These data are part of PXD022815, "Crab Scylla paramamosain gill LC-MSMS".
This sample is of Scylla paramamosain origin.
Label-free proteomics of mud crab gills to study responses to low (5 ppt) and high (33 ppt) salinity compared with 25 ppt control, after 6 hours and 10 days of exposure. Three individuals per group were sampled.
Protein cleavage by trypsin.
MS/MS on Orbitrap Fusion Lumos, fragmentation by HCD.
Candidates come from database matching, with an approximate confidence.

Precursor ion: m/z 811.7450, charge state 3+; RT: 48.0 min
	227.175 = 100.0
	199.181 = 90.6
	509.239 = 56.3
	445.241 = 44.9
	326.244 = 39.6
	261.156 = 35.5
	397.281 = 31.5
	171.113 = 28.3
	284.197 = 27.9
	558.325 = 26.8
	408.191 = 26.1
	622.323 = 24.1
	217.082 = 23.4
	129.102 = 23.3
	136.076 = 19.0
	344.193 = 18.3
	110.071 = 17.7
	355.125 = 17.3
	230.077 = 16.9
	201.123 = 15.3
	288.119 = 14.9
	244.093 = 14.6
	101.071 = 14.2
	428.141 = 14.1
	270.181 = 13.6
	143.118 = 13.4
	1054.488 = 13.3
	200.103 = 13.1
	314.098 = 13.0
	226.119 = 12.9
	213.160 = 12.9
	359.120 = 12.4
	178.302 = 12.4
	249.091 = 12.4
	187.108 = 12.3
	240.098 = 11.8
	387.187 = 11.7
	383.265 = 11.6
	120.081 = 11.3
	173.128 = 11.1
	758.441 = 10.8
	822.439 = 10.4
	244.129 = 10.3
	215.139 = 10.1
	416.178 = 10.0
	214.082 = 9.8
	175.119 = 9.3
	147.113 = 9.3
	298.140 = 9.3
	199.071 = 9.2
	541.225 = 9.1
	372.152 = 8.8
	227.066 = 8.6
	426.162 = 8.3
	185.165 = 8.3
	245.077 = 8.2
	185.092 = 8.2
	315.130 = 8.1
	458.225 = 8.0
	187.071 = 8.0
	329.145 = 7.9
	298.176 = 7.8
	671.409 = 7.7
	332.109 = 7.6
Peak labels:
ion	m/z
immonium Q	101.07
y1-H2O	129.10
y1	147.11
a2	199.18
b2	227.18
y2-NH3	244.13
y2	261.16
int VAV	270.18
int LVA	284.20
int TDA	288.12
int DES-H2O	314.10
int DAQ	315.13
b3	326.24
int DVN	329.15
int DES	332.11
y3-CH4SO	344.19
int NDE	359.12
int QQD	372.15
int LVAV	383.27
int AVTD	387.19
b4	397.28
y3	408.19
int TDAQ	416.18
y4-CH4SO	445.24
y4	509.24
y5-CH4SO	558.33
y5	622.32
y6-CH4SO	671.41
y7-CH4SO	758.44
y7	822.44
y19(2+)	1054.49
Rank 1: LLVAVTDAQQDVNDESIITM(ox)NK
Confidence: good
PTMs: oxidation on M20; Monoisotopic mass: 2432.2105 Da; Mass error: +1.1 ppm; Bonds covered: 9 of 21; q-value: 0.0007; Stretches of unproven order: V5-E15, S16-I17